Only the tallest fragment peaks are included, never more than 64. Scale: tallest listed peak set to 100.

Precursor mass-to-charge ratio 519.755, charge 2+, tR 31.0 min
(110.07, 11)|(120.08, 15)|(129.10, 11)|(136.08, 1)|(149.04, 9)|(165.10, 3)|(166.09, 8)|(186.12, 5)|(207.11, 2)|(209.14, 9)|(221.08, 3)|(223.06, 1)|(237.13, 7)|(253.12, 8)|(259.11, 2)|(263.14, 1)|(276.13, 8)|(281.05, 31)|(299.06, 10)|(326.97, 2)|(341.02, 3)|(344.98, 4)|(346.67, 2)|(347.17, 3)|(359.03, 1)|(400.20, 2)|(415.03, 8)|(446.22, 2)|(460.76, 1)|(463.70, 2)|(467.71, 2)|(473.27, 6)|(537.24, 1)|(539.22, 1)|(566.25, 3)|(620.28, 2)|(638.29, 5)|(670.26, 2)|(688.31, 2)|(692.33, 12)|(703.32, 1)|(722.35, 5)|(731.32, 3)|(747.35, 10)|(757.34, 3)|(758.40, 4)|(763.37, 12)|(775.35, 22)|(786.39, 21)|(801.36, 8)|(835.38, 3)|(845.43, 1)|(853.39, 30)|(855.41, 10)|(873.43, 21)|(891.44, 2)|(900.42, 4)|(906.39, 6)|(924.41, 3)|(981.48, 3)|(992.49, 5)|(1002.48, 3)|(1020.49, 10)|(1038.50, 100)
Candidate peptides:
* GKMRPSESF, probability 99%
Modifications: none
Molecular formula: C44H71N13O14S
Theoretical neutral mass: 1037.4964 Da
Share of listed intensity explained: 49%
Protein match: VPS35 endosomal protein-sorting factor-like (VPS35L, Q7Z3J2)
Location: 763-771
Precursor neutral mass: 1037.495 Da
Order not shown by the fragments: P5-E7
Fragment matches: 120.08 [immonium F]; 166.09 [y(1)]; 186.12 [b(2)]; 237.13 [b(4)++]; 253.12 [y(2)]; 473.27 [b(4)]; 566.25 [y(5)]; 722.35 [y(6)]; 758.40 [a(7)]; 786.39 [b(7)]; 835.38 [y(7)-H2O]; 845.43 [a(8)]; 853.39 [y(7)]; 855.41 [b(8)-H2O]; 873.43 [b(8)]; 981.48 [y(8)]; 1038.50 [parent]
Another precursor seems to contribute: HVDGQTHML [z=2] - 263.14 [y(2)]; 400.20 [y(3)]; 537.24 [b(5)]; 638.29 [b(6)]; 775.35 [b(7)]; 801.36 [y(7)]; 900.42 [y(8)]; 906.39 [b(8)]

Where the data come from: Sample origin: Homo sapiens. The experiment did not involve protease digestion of the sample. Instrument = Orbitrap Ascend.